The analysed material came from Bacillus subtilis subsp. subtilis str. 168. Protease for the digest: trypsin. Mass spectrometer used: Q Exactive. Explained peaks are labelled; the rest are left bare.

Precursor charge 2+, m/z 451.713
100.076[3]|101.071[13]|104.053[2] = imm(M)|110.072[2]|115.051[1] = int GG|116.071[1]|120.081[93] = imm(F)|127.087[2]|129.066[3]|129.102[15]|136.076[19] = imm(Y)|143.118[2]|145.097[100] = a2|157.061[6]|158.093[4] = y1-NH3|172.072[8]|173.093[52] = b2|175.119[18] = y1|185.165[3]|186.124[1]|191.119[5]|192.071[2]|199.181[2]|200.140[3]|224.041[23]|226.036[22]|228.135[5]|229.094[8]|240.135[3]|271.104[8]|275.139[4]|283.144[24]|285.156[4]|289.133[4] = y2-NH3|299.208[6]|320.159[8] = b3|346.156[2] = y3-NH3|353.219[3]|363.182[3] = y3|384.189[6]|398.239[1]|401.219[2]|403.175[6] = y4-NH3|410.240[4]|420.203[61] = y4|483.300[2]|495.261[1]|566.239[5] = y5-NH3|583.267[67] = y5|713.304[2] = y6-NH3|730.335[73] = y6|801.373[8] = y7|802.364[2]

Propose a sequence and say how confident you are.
{"TAFYGGMR": "99%"}

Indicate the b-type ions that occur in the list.
b2 and b3.

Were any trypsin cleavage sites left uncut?
There are none.